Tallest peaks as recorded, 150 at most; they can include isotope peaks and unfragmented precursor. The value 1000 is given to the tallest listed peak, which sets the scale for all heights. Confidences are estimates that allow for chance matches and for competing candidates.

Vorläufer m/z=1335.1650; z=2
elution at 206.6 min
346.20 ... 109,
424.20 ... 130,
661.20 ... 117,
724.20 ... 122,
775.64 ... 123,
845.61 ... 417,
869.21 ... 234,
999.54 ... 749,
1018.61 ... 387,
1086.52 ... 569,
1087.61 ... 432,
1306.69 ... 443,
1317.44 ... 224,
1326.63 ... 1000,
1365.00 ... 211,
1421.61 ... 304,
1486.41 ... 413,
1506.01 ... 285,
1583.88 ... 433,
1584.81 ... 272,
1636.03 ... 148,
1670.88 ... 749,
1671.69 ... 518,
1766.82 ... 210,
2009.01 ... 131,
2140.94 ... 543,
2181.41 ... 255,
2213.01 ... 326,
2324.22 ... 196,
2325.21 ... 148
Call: DINADIVYMSLQGYSPGALMAIQAK
Estimated confidence: 90%
Next best: none
Mods: none | Theoretical neutral mass: 2668.3241 Da | Explained intensity: 72% | Backbone bonds with an ion: 7 of 24 | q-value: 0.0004 | Organism: Desulfococcus multivorans | Residues the ladder does not order: D1-D5, I6-Q12, G13-Y14, P16-G17, A18-L19, M20-I22, Q23-K25
Matched peaks: 346.20 -> y3; 661.20 -> y6; 845.61 -> y8; 999.54 -> y10; 1086.52 -> y11; 1306.69 -> y13; 2140.94 -> y20; 1583.88 -> b14; 1670.88 -> b15; 2009.01 -> b19; 2324.22 -> b22; 724.20 -> b7-NH3; 1018.61 -> b9-NH3; 1326.63 -> parent-H2O++; 1087.61 -> y11 M+1; 1584.81 -> b14 M+1; 1671.69 -> b15 M+1; 2325.21 -> b22 M+1

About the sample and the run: The sample was obtained from Desulfococcus multivorans DSM 2059. Proteogenomic study of how Desulfobacteraceae sulfate-reducing bacteria achieve nutritional versatility. Desulfococcus multivorans 1be1 was grown on many single substrates (17 conditions), and whole-cell soluble proteomes from three biological replicates per substrate were profiled by shotgun LC-MS/MS to find substrate-specific and constitutive proteins. Peptides were produced with trypsin as the protease. Measured on Bruker Daltonics amaZon series. Fragment masses are of low resolution, good to about 0.5 m/z.